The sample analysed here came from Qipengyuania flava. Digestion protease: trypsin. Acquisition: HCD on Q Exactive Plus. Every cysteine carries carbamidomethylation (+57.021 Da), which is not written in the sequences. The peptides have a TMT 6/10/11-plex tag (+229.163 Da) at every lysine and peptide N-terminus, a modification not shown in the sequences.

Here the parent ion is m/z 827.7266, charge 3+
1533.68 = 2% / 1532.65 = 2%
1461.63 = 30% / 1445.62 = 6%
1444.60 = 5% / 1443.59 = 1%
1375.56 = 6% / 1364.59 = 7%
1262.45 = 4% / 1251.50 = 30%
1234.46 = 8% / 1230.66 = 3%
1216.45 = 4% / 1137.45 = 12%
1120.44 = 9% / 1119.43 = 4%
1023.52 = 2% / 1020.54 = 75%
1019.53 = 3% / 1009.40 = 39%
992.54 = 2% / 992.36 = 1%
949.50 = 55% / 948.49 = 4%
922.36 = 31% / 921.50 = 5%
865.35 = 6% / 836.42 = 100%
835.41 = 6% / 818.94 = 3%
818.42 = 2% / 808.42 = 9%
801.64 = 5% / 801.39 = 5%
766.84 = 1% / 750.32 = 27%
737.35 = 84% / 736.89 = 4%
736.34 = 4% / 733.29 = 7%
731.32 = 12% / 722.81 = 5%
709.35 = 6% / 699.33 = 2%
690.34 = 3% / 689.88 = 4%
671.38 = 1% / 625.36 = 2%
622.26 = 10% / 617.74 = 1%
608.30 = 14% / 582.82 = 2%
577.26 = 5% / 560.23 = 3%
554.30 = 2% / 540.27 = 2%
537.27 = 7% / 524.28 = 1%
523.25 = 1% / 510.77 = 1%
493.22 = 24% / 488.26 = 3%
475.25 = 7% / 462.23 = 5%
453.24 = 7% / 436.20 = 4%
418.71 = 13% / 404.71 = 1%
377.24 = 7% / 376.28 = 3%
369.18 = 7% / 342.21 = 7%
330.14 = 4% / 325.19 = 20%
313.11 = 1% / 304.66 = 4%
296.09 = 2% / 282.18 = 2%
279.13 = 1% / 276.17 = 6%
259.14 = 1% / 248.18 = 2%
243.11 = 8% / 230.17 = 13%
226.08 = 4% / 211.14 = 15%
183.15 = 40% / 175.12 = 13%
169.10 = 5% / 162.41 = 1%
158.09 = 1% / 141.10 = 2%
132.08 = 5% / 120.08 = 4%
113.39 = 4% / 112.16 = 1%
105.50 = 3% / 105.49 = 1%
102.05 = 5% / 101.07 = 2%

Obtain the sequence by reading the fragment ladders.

Given a precursor m/z of 827.7266 and a charge of 3+, the neutral mass equals 2480.158 Da.

Start at 19.018 (water plus a proton) and follow the y series from the C-terminus:
y1 175.12: +156.10 = R
y2 276.17: +101.05 = T
y3 436.20: +160.03 = C(+57.02)
y4 493.22: +57.02 = G
y5 622.26: +129.04 = E
y6 750.32: +128.06 = Q
y7 865.35: +115.03 = D
y8 922.36: +57.01 = G
y9 1009.40: +87.04 = S
y10 1137.45: +128.05 = Q
y11 1251.50: +114.05 = N
y12 1364.59: +113.09 = L/I
y13 1461.63: +97.04 = P
Last y ion to whole peptide (MH+): 1019.54 = a gap, left open

The b series goes from the N-terminus, and its starting value is a proton (1.007):
b1 377.24: +376.23 = F with the terminal +229.16
b2 537.27: +160.03 = C(+57.02)
b3 608.30: +71.03 = A
b4 737.35: +129.05 = E
b5 836.42: +99.07 = V
b6 949.50: +113.08 = L/I
b7 1020.54: +71.04 = A
b9 1230.66: +210.12 = perhaps L/I + P (order unknown)

The peptide that matches is FCAEVLAPINQSGDQEGCTR, with a calculated mass of 2480.163 Da. Note that the steps do not separate L from I.

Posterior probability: 99%
Fragment matches: immonium Q 101.07, immonium E 102.05, immonium F 120.08, internal-AP-CO 141.10, y1-NH3 158.09, internal-AP 169.10, y1 175.12, internal-PI-CO 183.15, internal-PI 211.14, cleaved tag 230.17, internal-NQ 243.11, y2-NH3 259.14, y2 276.17, internal-LAP 282.18, internal-PIN 325.19, internal-NQS 330.14, b1 377.24, y3 436.20, internal-PINQ 453.24, y4 493.22, b2 537.27, internal-PINQS 540.27, y10-H2O^2 560.23, b3 608.30, y11-NH3^2 617.74, y5 622.26, a4 709.35, y13-NH3^2 722.81, y13^2 731.32, y6-NH3 733.29, b4 737.35, y6 750.32, y14^2 766.84, a5 808.42, b5 836.42, y7 865.35, a6 921.50, y8 922.36, b6 949.50, y9-NH3 992.36, a7 992.54, y9 1009.40, b7 1020.54, y10-H2O 1119.43, y10-NH3 1120.44, y10 1137.45, b9 1230.66, y11-NH3 1234.46, y11 1251.50, y12 1364.59, y13-NH3 1444.60, y13 1461.63